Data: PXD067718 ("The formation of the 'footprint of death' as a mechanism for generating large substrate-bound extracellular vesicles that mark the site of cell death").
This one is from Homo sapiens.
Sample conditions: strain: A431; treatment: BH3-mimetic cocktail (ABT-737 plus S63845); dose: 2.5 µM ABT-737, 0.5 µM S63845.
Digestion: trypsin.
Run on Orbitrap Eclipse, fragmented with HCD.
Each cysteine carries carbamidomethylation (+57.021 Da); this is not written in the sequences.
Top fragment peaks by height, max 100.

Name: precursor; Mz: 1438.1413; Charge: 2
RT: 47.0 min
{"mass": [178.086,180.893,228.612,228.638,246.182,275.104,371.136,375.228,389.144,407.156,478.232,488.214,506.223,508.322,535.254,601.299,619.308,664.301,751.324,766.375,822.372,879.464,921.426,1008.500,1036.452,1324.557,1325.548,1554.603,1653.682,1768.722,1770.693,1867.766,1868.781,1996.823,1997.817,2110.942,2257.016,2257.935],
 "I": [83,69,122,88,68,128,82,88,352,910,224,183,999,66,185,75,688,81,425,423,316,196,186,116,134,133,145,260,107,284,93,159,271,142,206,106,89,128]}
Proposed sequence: (ac)-YSNVIFLEVDVDDCQDVASECEVK (0.90)
Modified residues: acetylation on the N-terminus
Theoretical neutral mass: 2874.2576 Da
Mass error: +3.6 ppm
Matched intensity: 90%
Backbone bonds with an ion: 18 of 23
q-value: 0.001
Order taken from the database: Y1-N3, C14-Q15, V23-K24
Labelled peaks: 178.086: a1 | 246.182: y2 | 275.104: b2-H2O | 375.228: y3 | 389.144: b3-H2O | 407.156: b3 | 478.232: a4 | 488.214: b4-H2O | 506.223: b4 | 535.254: y4 | 601.299: b5-H2O | 619.308: b5 | 664.301: y5 | 751.324: y6 | 766.375: b6 | 822.372: y7 | 879.464: b7 | 921.426: y8 | 1008.500: b8 | 1036.452: y9 | 1324.557: y11 | 1325.548: y11 13C | 1554.603: y13 | 1653.682: y14 | 1768.722: y15 | 1867.766: y16 | 1868.781: y16 13C | 1996.823: y17 | 1997.817: y17 13C